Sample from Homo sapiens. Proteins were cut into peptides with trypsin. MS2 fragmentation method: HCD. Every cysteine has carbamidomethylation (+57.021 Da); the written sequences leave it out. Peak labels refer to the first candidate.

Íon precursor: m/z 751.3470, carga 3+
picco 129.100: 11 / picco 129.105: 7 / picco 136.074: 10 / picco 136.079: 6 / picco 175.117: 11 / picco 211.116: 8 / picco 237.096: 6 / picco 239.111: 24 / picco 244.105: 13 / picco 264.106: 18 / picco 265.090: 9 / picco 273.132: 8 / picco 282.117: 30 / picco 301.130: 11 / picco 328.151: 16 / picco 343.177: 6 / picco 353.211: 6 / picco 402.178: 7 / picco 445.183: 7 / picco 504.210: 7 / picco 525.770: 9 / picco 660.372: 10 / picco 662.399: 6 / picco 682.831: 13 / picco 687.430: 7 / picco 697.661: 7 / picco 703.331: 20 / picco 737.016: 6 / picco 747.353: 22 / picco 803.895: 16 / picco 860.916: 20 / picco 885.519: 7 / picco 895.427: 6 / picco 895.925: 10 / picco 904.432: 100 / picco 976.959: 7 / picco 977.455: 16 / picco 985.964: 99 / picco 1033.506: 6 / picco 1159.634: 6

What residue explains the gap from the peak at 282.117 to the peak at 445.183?
Here the gap is 163.066, a match for tyrosine (Y) with its residue mass of 163.063.

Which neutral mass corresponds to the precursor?
The calculation (m/z − 1.00728) × 3 returns 2251.019 Da.

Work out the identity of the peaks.
136.074: Imm-Y | 175.117: y(1)+ | 264.106: b(2)-H2O+ | 282.117: b(2)+ | 301.130: int. HY | 353.211: y(5)++ | 445.183: b(3)+ | 525.770: y(8)++ | 682.831: y(11)++ | 703.331: y(17)+++ | 747.353: y(12)++ | 803.895: y(13)++ | 860.916: y(14)++ | 895.427: y(15)-H2O++ | 895.925: y(15)-NH3++ | 904.432: y(15)++ | 976.959: y(16)-H2O++ | 977.455: y(16)-NH3++ | 985.964: y(16)++ | 1033.506: y(8)-NH3+

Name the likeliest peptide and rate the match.
[Carbamyl]-THYSNIEANESEEVRQFR
Est. probability: 99%